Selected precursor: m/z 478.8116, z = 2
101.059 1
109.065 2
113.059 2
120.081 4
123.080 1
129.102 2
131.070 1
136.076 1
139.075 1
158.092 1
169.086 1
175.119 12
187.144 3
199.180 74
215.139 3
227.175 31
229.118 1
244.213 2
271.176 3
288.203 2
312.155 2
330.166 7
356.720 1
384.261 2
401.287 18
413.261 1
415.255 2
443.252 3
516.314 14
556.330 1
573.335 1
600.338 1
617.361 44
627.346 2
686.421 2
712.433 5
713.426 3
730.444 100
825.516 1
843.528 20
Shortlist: {"ILLTDIIR": "strong", "LLLTDLLR": "very weak"}
Monoisotopic mass: 955.6066 Da
Backbone bonds with an ion: 7 of 7
Measured neutral mass: 955.609 Da
Matched peaks, taking the likeliest candidate: 730.444 is y6, 199.180 is a2, 617.361 is y5, 227.175 is b2, 843.528 is y7, 401.287 is y3, 516.314 is y4, 175.119 is y1, 330.166 is int(LTD), 712.433 is y6-H2O, 215.139 is int(LT), 443.252 is int(LLTD), 187.144 is int(LT-CO), 271.176 is y2-NH3, 288.203 is y2, 312.155 is int(LTD-H2O), 384.261 is y3-NH3, 158.092 is y1-NH3, 825.516 is y7-H2O, 556.330 is b5, 229.118 is int(DI), 413.261 is y7-H2O++, 356.720 is y6-H2O++, 600.338 is y5-NH3

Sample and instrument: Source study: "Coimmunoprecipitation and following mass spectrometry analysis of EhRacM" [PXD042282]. Biological source: Entamoeba histolytica HM-1:IMSS. The sample: strain: HM-1:IMSS; material: trophozoites; genotype: empty vector (pEhEx-HA mock); treatment: DSP crosslinking; medium: BIS medium; extract: anti-HA co-immunoprecipitation eluate. Protein cleavage by trypsin. Instrument for these spectra: Orbitrap Fusion Lumos.